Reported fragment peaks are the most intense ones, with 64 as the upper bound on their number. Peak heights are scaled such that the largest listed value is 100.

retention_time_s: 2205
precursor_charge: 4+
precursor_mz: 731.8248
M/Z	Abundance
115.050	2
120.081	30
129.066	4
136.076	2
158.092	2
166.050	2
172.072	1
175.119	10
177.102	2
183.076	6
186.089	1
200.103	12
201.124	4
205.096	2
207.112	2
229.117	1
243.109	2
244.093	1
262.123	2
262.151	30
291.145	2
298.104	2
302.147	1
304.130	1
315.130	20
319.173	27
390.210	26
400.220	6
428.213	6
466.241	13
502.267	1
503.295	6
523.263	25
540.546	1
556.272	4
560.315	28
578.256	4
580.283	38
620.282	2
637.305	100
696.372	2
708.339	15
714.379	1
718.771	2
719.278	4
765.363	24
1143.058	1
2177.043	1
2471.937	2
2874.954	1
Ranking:
  [Carbamyl]-SSTRRSGGGGGRFSSC[Carbamidomethyl]GGGGGSFGAGGGFGSR: 0.90
Modifications: carbamylation on the N-terminus and carbamidomethylation on C16
Precursor mass error: -6.0 ppm
Bonds covered: 9 of 31
Fragment ions: 175.119 -> y1; 262.151 -> y2; 319.173 -> y3; 466.241 -> y4; 523.263 -> y5; 580.283 -> y6; 637.305 -> y7; 708.339 -> y8; 765.363 -> y9; 158.092 -> y1-NH3; 302.147 -> y3-NH3; 620.282 -> y7-NH3; 115.050 -> int GG; 129.066 -> int GA; 172.072 -> int GGG; 177.102 -> int FG-CO; 186.089 -> int GAG; 205.096 -> int FG; 243.109 -> int GAGG; 120.081 -> F immonium

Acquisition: The origin of the sample is Homo sapiens. Fragmentation used: HCD.